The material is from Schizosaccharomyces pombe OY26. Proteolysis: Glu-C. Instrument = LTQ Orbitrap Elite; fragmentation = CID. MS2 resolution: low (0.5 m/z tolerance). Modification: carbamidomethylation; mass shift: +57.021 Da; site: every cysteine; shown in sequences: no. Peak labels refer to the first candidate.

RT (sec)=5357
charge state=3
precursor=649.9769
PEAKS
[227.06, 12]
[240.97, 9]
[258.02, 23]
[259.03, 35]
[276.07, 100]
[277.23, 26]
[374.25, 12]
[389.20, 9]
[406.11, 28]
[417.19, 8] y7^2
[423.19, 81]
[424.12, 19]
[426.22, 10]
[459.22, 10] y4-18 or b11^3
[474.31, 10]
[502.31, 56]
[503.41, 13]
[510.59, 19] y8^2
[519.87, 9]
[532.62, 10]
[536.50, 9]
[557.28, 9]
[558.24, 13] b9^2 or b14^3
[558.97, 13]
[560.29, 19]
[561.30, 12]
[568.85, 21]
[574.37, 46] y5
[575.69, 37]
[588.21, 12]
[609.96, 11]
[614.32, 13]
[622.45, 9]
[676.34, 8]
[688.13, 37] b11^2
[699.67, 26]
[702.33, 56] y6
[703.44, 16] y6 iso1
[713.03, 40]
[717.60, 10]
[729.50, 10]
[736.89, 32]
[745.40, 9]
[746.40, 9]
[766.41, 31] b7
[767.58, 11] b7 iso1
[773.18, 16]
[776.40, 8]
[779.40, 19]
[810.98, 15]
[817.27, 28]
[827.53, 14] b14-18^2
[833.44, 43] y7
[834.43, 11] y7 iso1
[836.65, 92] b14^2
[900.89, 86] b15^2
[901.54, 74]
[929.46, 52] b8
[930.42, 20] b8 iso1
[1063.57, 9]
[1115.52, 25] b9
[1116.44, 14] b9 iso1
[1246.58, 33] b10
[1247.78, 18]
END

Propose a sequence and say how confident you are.
1) HVVLSDDYWMKPSIEE 99%

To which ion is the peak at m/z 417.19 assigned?
The m/z 417.19 peak is y7^2, meaning the last 7 residues (MKPSIEE), charge 2+.

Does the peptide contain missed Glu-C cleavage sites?
The chain stayed uncut after E15, which makes 1.

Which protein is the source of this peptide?
Nucleoporin nup189 (nup189, Q9UTK4), residues 818 to 833.

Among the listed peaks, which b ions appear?
b7, b8, b9, b10, b11, b14 and b15.